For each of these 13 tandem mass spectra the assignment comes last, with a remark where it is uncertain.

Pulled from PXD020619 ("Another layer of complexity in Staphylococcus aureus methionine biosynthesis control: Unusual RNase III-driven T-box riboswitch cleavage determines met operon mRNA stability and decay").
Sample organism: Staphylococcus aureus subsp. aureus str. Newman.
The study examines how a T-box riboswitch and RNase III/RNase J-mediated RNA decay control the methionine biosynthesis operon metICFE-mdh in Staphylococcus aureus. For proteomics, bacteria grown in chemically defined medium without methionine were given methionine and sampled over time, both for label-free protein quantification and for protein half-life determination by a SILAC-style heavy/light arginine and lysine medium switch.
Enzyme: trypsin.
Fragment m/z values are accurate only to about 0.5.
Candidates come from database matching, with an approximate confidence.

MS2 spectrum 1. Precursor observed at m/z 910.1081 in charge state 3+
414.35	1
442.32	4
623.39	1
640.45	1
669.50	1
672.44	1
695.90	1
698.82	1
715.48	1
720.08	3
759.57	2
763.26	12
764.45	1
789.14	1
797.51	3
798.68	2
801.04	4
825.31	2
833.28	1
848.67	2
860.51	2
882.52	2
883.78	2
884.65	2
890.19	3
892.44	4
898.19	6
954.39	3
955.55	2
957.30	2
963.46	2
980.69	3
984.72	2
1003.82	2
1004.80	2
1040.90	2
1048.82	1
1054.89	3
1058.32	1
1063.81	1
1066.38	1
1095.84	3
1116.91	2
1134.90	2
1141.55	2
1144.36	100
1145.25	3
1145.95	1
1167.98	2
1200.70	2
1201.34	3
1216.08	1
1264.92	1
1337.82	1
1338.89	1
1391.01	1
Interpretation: EAGAIPFEFNTIGVDDGIAMGHIGMR(+10.01)
Match probability: 90%
Assigned peaks: {"720.08": "y14(2+)", "1095.84": "y20(2+)", "1144.36": "y21(2+)", "763.26": "y21(3+)", "1200.70": "y22(2+)", "801.04": "y22(3+)", "442.32": "b5", "797.51": "b8-18", "798.68": "b8-18+i"}

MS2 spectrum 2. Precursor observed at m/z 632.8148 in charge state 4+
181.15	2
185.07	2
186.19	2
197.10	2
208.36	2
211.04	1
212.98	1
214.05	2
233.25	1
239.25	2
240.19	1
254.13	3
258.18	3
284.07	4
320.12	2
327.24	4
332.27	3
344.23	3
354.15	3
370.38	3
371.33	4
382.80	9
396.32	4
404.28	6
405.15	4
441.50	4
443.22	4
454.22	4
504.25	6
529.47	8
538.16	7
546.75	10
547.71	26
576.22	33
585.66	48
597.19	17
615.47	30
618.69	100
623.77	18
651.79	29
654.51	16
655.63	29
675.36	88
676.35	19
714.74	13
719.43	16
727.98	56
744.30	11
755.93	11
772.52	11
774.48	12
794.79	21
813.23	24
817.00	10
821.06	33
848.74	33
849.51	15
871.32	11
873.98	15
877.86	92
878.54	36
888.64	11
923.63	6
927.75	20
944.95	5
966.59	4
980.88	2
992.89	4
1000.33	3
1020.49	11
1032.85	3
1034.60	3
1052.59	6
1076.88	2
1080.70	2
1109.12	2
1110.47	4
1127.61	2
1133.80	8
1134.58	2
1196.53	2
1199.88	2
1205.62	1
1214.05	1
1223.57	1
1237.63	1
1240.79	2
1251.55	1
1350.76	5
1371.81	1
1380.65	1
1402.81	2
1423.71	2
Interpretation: YQN(+0.98)KRPDYIGAFWNVVNWEK
Match probability: 45%
Close rivals: YQ(+0.98)NKRPDYIGAFWNVVNWEK 45%
The doubt is over which residue is modified.
Assigned peaks (top candidate): {"576.22": "y4", "675.36": "y5", "774.48": "y6", "888.64": "y7", "813.23": "y13(2+)", "654.51": "b11(2+)", "727.98": "b12(2+)", "821.06": "b13(2+)", "547.71": "b13(3+)", "877.86": "b14(2+)", "585.66": "b14(3+)", "927.75": "b15(2+)", "651.79": "b16(3+)", "794.79": "b19(3+)", "258.18": "y2-18", "1052.59": "y17-18(2+)", "618.69": "b10(2+) or b15(3+)", "871.32": "y14(2+) or y7-17", "676.35": "y5+i"}

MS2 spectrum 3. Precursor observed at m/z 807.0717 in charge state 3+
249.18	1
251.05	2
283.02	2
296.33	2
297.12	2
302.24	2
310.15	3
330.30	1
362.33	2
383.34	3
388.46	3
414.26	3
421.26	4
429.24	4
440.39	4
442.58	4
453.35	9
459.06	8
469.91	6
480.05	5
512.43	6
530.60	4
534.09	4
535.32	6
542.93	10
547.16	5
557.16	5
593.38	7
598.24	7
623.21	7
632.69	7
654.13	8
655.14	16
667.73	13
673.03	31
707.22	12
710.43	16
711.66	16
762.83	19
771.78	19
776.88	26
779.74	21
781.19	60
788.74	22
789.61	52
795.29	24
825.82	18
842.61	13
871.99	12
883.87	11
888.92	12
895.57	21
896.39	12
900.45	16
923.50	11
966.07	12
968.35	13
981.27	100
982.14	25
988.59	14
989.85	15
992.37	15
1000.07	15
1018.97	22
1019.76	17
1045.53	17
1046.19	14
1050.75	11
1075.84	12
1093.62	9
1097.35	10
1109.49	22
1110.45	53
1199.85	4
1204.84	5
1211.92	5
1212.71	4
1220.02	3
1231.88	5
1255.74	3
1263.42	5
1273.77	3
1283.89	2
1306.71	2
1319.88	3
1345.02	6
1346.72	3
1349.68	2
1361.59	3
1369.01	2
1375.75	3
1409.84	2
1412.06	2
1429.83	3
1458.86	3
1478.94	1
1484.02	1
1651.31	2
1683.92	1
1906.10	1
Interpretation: AEEEPTILNSEK(+8.01)PEENWLFK(+8.01)
Match probability: 30%
Assigned peaks: {"711.66": "y11(2+)", "825.82": "y13(2+)", "981.27": "y16(2+)", "1045.53": "y17(2+)", "1110.45": "y18(2+)", "459.06": "b4", "542.93": "b10(2+)", "1349.68": "b12", "788.74": "b14(2+)", "923.50": "y15-18(2+)", "598.24": "b11-18(2+)", "1050.75": "b18-18(2+)", "779.74": "b14-18(2+) or b14-17(2+)"}

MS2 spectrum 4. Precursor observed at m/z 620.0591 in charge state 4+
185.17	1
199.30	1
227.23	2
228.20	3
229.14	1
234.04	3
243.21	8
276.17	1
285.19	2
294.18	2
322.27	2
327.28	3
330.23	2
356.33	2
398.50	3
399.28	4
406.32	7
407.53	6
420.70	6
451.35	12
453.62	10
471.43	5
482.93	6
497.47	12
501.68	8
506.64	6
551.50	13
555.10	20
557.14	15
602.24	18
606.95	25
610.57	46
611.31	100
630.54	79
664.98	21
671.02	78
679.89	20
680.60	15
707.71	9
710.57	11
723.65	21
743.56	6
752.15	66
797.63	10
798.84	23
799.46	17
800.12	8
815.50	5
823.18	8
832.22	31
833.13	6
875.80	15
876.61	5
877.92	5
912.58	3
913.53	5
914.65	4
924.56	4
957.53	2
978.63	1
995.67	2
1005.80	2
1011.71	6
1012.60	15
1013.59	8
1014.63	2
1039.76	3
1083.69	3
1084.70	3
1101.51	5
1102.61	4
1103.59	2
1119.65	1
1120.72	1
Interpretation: QPLEYPSC(+57.02)GSVFQR(+10.01)PPGHFAGK(+8.01)
Match probability: 90%
Assigned peaks: {"557.14": "y10(2+)", "630.54": "y11(2+)", "679.89": "y12(2+)", "453.62": "y12(3+)", "723.65": "y13(2+)", "752.15": "y14(2+)", "501.68": "y14(3+)", "832.22": "y15(2+)", "555.10": "y15(3+)", "875.80": "y16(2+)", "671.02": "y18(3+)", "815.50": "b7", "823.18": "y15-18(2+)", "451.35": "b4-17", "1101.51": "b10-18"}

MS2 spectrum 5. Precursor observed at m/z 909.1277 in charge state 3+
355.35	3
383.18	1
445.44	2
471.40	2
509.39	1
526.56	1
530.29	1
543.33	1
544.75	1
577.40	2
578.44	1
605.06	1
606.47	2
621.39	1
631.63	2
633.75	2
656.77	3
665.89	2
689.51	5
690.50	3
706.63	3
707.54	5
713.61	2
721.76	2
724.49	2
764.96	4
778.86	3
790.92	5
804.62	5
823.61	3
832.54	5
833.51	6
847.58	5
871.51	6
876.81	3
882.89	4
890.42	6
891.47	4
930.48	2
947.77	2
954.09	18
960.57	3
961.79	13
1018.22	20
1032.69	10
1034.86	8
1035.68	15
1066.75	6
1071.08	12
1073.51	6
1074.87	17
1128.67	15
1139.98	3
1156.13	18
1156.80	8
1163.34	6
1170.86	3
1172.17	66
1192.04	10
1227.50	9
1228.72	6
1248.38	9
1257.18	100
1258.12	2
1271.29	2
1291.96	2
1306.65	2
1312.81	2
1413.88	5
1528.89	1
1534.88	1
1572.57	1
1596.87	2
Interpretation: IVGISDAYGALHDPNGLDIDYLLDR(+10.01)
Match probability: 99%
Assigned peaks: {"689.51": "y5", "1032.69": "y8", "1413.88": "y12", "707.54": "y12(2+)", "764.96": "y13(2+)", "833.51": "y14(2+)", "954.09": "y17(2+)", "1035.68": "y18(2+)", "1071.08": "y19(2+)", "1172.17": "y21(2+)", "1257.18": "y23(2+)", "1306.65": "y24(2+)", "1312.81": "b13", "656.77": "b13(2+)", "790.92": "b16(2+)", "847.58": "b17(2+)", "961.79": "b19(2+)", "1156.80": "b22(2+)", "1271.29": "b24(2+)", "1248.38": "y23-18(2+)", "1128.67": "y20(2+) or y9-17", "690.50": "y5+i"}

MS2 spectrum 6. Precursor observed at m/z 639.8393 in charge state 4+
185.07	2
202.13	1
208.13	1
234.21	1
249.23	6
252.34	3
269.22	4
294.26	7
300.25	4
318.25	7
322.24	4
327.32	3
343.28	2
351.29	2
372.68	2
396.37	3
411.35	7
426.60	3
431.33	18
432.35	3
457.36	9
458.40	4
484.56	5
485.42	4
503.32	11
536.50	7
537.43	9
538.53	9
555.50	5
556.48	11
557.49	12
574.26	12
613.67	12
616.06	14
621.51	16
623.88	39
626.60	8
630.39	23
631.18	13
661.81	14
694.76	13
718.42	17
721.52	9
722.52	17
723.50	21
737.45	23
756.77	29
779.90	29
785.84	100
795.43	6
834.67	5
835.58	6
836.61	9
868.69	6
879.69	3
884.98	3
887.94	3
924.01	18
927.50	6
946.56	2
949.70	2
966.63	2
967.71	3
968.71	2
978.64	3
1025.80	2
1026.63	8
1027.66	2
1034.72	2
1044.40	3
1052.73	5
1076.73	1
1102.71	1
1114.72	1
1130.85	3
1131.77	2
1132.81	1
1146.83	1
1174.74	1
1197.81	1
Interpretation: SNSDAVK(+8.01)PYINIVAVNDK(+8.01)DLDNK(+8.01)
Match probability: 99%
Assigned peaks: {"269.22": "y2", "249.23": "y4(2+)", "623.88": "y11(2+)", "737.45": "y13(2+)", "924.01": "y16(2+)", "661.81": "y17(3+)", "694.76": "y18(3+)", "718.42": "y19(3+)", "756.77": "y20(3+)", "785.84": "y21(3+)", "202.13": "b2", "574.26": "b6"}

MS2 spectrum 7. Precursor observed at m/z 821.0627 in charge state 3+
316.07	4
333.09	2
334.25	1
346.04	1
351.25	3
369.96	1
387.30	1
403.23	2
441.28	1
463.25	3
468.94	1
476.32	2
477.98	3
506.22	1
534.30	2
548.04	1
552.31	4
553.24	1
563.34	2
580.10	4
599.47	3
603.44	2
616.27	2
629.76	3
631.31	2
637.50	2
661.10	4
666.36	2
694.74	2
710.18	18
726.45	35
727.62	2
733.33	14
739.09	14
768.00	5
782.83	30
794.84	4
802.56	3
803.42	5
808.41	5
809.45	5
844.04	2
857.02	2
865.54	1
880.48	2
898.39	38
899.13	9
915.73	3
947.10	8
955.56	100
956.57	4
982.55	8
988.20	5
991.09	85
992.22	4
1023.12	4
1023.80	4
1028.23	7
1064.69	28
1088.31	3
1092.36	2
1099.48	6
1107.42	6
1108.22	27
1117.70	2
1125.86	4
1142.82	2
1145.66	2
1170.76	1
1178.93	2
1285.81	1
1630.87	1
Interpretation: DMSFANC(+57.02)ALPYVIGEVVEDR(+10.01)R(+10.01)
Match probability: 99%
Assigned peaks: {"351.25": "y2", "726.45": "y12(2+)", "898.39": "y15(2+)", "599.47": "y15(3+)", "955.56": "y16(2+)", "637.50": "y16(3+)", "991.09": "y17(2+)", "1064.69": "y18(2+)", "710.18": "y18(3+)", "1108.22": "y19(2+)", "739.09": "y19(3+)", "552.31": "b5", "666.36": "b6", "1107.42": "b10", "316.07": "b3-18", "463.25": "b4-18", "808.41": "b7-18", "782.83": "y13(2+) or y20(3+)", "553.24": "b5+i"}

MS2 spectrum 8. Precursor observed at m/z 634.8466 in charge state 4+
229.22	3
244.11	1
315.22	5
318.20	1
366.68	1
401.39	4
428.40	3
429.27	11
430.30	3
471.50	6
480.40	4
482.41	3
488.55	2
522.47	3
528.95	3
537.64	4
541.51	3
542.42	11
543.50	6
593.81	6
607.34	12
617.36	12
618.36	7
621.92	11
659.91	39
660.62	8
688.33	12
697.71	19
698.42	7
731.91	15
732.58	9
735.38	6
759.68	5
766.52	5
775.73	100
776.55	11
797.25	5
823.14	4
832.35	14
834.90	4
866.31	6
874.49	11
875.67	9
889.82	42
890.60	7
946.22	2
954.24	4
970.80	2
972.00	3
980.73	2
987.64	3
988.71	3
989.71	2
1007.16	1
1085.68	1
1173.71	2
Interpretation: EGFLLAQDISSYSLTIVAHEAK(+8.01)K(+8.01)
Match probability: 90%
Assigned peaks: {"607.34": "y11(2+)", "688.33": "y12(2+)", "731.91": "y13(2+)", "775.73": "y14(2+)", "832.35": "y15(2+)", "889.82": "y16(2+)", "659.91": "y18(3+)", "874.49": "b8", "987.64": "b9", "766.52": "y14-18(2+)", "429.27": "b4-18", "542.42": "b5-18", "697.71": "y19(3+) or b13-18(2+)", "430.30": "b4-18+i"}

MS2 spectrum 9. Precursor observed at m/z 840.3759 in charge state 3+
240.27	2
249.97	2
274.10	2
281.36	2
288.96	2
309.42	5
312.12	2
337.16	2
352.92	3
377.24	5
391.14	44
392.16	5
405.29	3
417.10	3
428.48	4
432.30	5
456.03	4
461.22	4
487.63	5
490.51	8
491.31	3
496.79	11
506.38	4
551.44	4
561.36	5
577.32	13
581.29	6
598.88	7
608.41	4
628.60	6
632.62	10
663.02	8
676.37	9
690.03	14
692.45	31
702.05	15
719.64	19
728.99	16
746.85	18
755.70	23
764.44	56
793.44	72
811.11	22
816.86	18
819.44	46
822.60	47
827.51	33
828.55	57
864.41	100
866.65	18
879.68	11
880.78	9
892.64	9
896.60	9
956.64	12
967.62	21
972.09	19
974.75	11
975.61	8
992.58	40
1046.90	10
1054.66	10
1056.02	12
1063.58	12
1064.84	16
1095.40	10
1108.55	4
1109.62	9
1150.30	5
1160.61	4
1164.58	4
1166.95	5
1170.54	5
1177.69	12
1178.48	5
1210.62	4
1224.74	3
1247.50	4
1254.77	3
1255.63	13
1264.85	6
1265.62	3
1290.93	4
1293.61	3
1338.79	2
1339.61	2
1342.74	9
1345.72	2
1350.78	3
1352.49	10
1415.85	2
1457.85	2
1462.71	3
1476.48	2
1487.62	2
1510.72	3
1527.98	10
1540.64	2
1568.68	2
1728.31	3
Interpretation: ATSKDESFTSNSSNAQATDSVSER
Match probability: 99%
Assigned peaks: {"391.14": "y3", "490.51": "y4", "577.32": "y5", "692.45": "y6", "793.44": "y7", "864.41": "y8", "992.58": "y9", "496.79": "y9(2+)", "1063.58": "y10", "1177.69": "y11", "1264.85": "y12", "676.37": "y13(2+)", "827.51": "y16(2+)", "1224.74": "y23(2+)", "816.86": "y23(3+)", "866.65": "b8", "967.62": "b9", "1054.66": "b10", "1255.63": "b12", "628.60": "b12(2+)", "1342.74": "b13", "728.99": "b14(2+)", "1527.98": "b15", "764.44": "b15(2+)", "828.55": "b16(2+)", "972.09": "b19(2+)", "1064.84": "b21(2+)", "1108.55": "b22(2+)", "1160.61": "y11-17", "663.02": "b13-18(2+)", "1510.72": "b15-17", "755.70": "b15-18(2+)", "819.44": "b16-18(2+)", "1056.02": "b21-18(2+)", "632.62": "b6 or y12(2+)", "392.16": "y3+i"}

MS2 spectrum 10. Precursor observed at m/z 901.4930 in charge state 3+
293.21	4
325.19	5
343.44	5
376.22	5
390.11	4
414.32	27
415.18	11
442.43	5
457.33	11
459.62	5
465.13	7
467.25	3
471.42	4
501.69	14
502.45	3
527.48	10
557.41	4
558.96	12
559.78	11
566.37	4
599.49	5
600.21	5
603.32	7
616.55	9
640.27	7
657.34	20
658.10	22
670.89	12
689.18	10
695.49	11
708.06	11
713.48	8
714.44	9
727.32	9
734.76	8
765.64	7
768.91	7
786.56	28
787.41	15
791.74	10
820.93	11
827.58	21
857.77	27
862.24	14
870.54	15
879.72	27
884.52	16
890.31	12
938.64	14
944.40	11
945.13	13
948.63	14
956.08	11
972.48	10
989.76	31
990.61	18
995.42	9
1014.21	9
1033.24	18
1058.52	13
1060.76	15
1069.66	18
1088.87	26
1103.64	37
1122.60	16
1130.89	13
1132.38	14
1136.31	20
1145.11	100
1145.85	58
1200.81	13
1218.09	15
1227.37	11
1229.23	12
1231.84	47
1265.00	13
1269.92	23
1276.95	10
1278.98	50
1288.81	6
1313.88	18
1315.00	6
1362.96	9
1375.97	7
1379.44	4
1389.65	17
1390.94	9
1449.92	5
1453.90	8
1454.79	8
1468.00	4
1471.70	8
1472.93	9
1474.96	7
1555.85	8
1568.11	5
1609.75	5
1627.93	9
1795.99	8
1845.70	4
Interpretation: VKDYVD(+57.02)IVEIGTPIIYNEGLPAVK
Match probability: 40%
Close rivals: VK(+57.02)DYVDIVEIGTPIIYNEGLPAVK 15%; VKD(+57.02)YVDIVEIGTPIIYNEGLPAVK 10%
The doubt is over which residue is modified.
Assigned peaks (top candidate): {"414.32": "y4", "527.48": "y5", "713.48": "y7", "827.58": "y8", "1103.64": "y10", "1313.88": "y12", "657.34": "y12(2+)", "708.06": "y13(2+)", "857.77": "y16(2+)", "343.44": "b3", "989.76": "b8", "1231.84": "b10", "616.55": "b10(2+)", "1288.81": "b11", "1389.65": "b12", "938.64": "b16(2+)", "995.42": "b17(2+)", "1088.87": "b19(2+)", "1145.11": "b20(2+)", "1278.98": "b23(2+)", "566.37": "y6-18", "1453.90": "y14-18", "1795.99": "y17-17", "325.19": "b3-18", "791.74": "b14-18(2+)", "1136.31": "b20-18(2+)", "1269.92": "b23-18(2+)", "695.49": "b12(2+) or y7-18", "972.48": "b8-17 or y9-18", "1229.23": "b22(2+) or y22-18(2+)", "1315.00": "y12+i", "1454.79": "y14-18+i"}

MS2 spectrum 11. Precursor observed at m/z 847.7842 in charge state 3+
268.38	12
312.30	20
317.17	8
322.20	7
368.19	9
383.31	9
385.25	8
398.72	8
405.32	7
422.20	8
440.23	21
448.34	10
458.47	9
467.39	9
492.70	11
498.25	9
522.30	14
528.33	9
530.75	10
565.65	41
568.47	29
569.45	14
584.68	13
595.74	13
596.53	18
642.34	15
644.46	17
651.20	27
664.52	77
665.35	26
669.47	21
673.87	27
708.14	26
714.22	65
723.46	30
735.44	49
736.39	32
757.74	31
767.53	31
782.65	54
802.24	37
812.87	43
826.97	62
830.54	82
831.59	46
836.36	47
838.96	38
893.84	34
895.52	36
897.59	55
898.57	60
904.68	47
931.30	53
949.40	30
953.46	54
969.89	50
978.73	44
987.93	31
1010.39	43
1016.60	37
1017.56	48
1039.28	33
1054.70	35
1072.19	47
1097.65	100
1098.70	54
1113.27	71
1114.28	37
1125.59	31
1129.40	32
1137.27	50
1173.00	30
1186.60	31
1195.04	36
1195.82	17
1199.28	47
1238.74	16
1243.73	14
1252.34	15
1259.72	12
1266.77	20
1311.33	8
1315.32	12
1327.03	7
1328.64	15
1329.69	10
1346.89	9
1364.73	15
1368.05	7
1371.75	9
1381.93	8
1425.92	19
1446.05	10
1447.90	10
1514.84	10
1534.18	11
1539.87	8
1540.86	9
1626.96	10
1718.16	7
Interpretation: FVASQMAPAILDTVSLDITQGDIK(+8.01)
Match probability: 99%
Assigned peaks: {"268.38": "y2", "383.31": "y3", "440.23": "y4", "568.47": "y5", "669.47": "y6", "782.65": "y7", "897.59": "y8", "1010.39": "y9", "1097.65": "y10", "405.32": "b4", "735.44": "b7", "1016.60": "b10", "987.93": "b19(2+)", "422.20": "y4-18", "714.22": "b14-18(2+)", "757.74": "b15-18(2+)", "1626.96": "b16-18", "978.73": "b19-18(2+)", "664.52": "b6 or b13-18(2+)", "569.45": "y5+i", "1098.70": "y10+i"}

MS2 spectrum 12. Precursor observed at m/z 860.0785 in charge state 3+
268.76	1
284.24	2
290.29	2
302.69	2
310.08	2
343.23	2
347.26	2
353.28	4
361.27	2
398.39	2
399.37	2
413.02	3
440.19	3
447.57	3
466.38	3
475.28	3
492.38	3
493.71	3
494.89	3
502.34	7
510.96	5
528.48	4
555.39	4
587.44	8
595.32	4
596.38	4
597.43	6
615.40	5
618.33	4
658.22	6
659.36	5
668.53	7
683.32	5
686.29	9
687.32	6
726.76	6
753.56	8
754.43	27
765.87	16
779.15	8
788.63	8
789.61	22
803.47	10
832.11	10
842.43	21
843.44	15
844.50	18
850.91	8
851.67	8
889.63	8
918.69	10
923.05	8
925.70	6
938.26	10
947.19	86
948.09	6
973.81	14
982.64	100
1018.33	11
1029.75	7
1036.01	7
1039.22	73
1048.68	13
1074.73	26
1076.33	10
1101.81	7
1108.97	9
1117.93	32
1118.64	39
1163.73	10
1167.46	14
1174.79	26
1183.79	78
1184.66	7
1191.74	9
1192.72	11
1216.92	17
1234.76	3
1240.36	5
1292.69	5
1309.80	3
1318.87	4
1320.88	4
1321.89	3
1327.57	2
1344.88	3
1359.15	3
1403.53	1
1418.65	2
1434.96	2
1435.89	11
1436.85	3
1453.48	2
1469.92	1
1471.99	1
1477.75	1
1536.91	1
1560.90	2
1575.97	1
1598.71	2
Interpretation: VLMSALANAEHN(+0.98)YDMNTDELVVK
Match probability: 50%
Close rivals: VLMSALAN(+0.98)AEHNYDMNTDELVVK 40%
The doubt is over which residue is modified.
Assigned peaks (top candidate): {"587.44": "y5", "803.47": "y7", "1048.68": "y9", "1163.73": "y10", "947.19": "y16(2+)", "982.64": "y17(2+)", "1039.22": "y18(2+)", "1074.73": "y19(2+)", "1183.79": "y21(2+)", "789.61": "y21(3+)", "1240.36": "y22(2+)", "502.34": "b5", "615.40": "b6", "686.29": "b7", "765.87": "b14(2+)", "1167.46": "b21(2+)", "1216.92": "b22(2+)", "938.26": "y16-18(2+)", "973.81": "y17-18(2+)", "1174.79": "y21-18(2+)", "597.43": "b6-18", "668.53": "b7-18", "1234.76": "b12-18", "1117.93": "b20(2+) or y20(2+)"}

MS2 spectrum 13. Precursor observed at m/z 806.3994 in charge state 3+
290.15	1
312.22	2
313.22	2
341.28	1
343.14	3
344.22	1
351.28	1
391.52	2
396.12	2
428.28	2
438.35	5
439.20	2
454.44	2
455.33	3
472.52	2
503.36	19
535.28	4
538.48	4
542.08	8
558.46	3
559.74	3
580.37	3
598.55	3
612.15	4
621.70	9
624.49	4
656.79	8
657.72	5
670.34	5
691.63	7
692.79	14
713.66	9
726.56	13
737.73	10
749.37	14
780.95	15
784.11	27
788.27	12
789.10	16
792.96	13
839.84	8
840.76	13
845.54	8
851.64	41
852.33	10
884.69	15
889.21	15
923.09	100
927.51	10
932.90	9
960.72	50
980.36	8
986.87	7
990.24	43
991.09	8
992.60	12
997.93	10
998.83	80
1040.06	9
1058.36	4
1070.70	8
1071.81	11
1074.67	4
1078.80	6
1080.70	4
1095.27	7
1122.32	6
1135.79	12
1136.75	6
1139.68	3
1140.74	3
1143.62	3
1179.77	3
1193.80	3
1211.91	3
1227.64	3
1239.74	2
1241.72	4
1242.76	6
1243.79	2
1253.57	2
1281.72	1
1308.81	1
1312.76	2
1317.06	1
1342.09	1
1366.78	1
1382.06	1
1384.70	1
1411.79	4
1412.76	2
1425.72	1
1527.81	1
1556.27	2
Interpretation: GYRREEVDAFLDDIIADYQK at M+1
Match probability: 99%
Assigned peaks: {"438.35": "y3", "624.49": "y5", "1080.70": "y9", "1193.80": "y10", "1411.79": "y12", "503.36": "b8(2+)", "726.56": "b12(2+)", "784.11": "b13(2+)", "840.76": "b14(2+)", "932.90": "b16(2+)", "990.24": "b17(2+)", "1071.81": "b18(2+)", "1135.79": "b19(2+)", "535.28": "y4-18", "1412.76": "y12+i"}